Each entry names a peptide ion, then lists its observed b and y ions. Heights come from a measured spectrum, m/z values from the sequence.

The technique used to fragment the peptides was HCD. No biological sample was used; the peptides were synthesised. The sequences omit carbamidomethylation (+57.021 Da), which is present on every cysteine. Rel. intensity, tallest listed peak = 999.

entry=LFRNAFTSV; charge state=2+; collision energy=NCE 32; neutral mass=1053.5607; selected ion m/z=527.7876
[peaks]
118.086 <450> = y(1)
205.118 <999> = y(2)
261.160 <40> = b(2)
301.674 <30> = b(5) 2+
306.166 <90> = y(3)
375.208 <20> = b(6) 2+
417.261 <70> = b(3)
425.732 <50> = b(7) 2+
531.304 <100> = b(4)
602.341 <410> = b(5)
749.409 <849> = b(6)
794.416 <150> = y(7)
850.457 <539> = b(7)
937.489 <280> = b(8)
941.484 <80> = y(8)
$$$$

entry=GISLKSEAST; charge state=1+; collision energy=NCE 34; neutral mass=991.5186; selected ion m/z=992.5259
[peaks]
171.113 <430> = b(2)
207.098 <30> = y(2)
258.145 <999> = b(3)
371.229 <120> = b(4)
407.177 <30> = y(4)
499.324 <110> = b(5)
586.356 <320> = b(6)
622.304 <340> = y(6)
715.398 <210> = b(7)
735.388 <70> = y(7)
786.436 <160> = b(8)
822.420 <70> = y(8)
873.468 <80> = b(9)
$$$$

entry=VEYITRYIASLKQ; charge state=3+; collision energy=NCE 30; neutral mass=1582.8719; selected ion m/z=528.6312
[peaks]
147.076 <210> = y(1)
229.118 <779> = b(2)
275.171 <290> = y(2)
381.711 <70> = b(6) 2+
388.255 <50> = y(3)
392.182 <90> = b(3)
475.287 <100> = y(4)
489.790 <20> = y(8) 2+
540.314 <190> = y(9) 2+
546.325 <190> = y(5)
596.856 <260> = y(10) 2+
659.409 <20> = y(6)
678.388 <999> = y(11) 2+
742.909 <380> = y(12) 2+
762.414 <30> = b(6)
822.472 <30> = y(7)
925.478 <40> = b(7)
$$$$

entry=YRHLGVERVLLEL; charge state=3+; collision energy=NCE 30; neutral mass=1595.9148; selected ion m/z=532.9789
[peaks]
132.102 <290> = y(1)
229.119 <20> = b(3) 2+
261.145 <20> = y(2)
285.661 <20> = b(4) 2+
314.172 <40> = b(5) 2+
320.172 <40> = b(2)
363.706 <10> = b(6) 2+
457.231 <100> = b(3)
506.278 <60> = b(8) 2+
555.812 <90> = b(9) 2+
612.354 <539> = b(10) 2+
627.336 <30> = b(5)
668.896 <769> = b(11) 2+
733.417 <999> = b(12) 2+
871.525 <30> = y(7)
970.593 <10> = y(8)
1027.615 <30> = y(9)
$$$$

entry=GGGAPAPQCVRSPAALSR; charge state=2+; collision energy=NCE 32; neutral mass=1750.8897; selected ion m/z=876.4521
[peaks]
172.072 <320> = b(3)
175.119 <999> = y(1)
243.109 <280> = b(4)
262.151 <160> = y(2)
340.162 <240> = b(5)
411.199 <360> = b(6)
446.272 <80> = y(4)
558.801 <80> = y(10) 2+
614.362 <360> = y(6)
636.310 <80> = b(8)
653.820 <80> = b(14) 2+
671.356 <480> = y(12) 2+
689.338 <80> = b(15) 2+
701.394 <400> = y(7)
755.401 <599> = y(14) 2+
790.920 <120> = y(15) 2+
819.431 <160> = y(16) 2+
847.941 <80> = y(17) 2+
895.409 <80> = b(10)
1051.510 <160> = b(11)
1138.542 <120> = b(12)
1306.632 <80> = b(14)
1341.706 <120> = y(12)
1377.669 <120> = b(15)
1490.753 <80> = b(16)
1577.785 <280> = b(17)
$$$$

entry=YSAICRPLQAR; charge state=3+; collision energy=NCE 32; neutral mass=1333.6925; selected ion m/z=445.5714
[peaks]
175.119 <70> = y(1)
251.103 <50> = b(2)
370.730 <20> = y(6) 2+
374.215 <10> = y(3)
450.745 <160> = y(7) 2+
507.287 <160> = y(8) 2+
542.806 <629> = y(9) 2+
584.352 <130> = y(5)
586.322 <999> = y(10) 2+
$$$$

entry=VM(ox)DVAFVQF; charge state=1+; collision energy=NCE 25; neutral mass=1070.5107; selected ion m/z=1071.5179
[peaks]
166.086 <30> = y(1)
247.111 <100> = b(2)
294.145 <190> = y(2)
362.138 <400> = b(3)
393.213 <80> = y(3)
461.206 <390> = b(4)
532.244 <410> = b(5)
540.282 <110> = y(4)
611.319 <100> = y(5)
679.312 <999> = b(6)
710.387 <20> = y(6)
778.380 <669> = b(7)
825.414 <20> = y(7)
906.439 <180> = b(8)
$$$$

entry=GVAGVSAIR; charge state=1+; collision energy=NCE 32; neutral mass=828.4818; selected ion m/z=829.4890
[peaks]
175.119 <999> = y(1)
228.134 <80> = b(3)
285.156 <410> = b(4)
288.203 <70> = y(2)
359.240 <100> = y(3)
384.224 <120> = b(5)
446.272 <100> = y(4)
542.293 <170> = b(7)
602.362 <100> = y(6)
655.377 <80> = b(8)
$$$$

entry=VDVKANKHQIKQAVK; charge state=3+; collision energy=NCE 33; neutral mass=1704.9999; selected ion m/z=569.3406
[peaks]
147.113 <922> = y(1)
215.103 <505> = b(2)
246.181 <165> = y(2)
445.277 <110> = y(4)
446.754 <154> = b(8) 2+
476.290 <176> = y(8) 2+
510.783 <208> = b(9) 2+
540.338 <110> = y(9) 2+
573.372 <154> = y(5)
597.359 <285> = y(10) 2+
627.346 <121> = b(6)
632.878 <999> = y(11) 2+
686.456 <219> = y(6)
696.925 <725> = y(12) 2+
730.920 <373> = b(13) 2+
746.460 <472> = y(13) 2+
780.454 <263> = b(14) 2+
803.973 <439> = y(14) 2+
814.515 <263> = y(7)
951.573 <198> = y(8)
$$$$

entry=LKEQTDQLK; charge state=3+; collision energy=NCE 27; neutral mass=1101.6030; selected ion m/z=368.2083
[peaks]
147.113 <490> = y(1)
186.118 <30> = b(3) 2+
242.186 <110> = b(2)
260.197 <280> = y(2)
302.669 <20> = y(5) 2+
358.185 <50> = b(6) 2+
366.698 <20> = y(6) 2+
371.229 <410> = b(3)
388.255 <240> = y(3)
422.214 <20> = b(7) 2+
478.756 <80> = b(8) 2+
495.267 <999> = y(8) 2+
499.287 <40> = b(4)
503.282 <420> = y(4)
604.330 <200> = y(5)
715.362 <130> = b(6)
732.389 <90> = y(6)
843.421 <110> = b(7)
861.431 <120> = y(7)
$$$$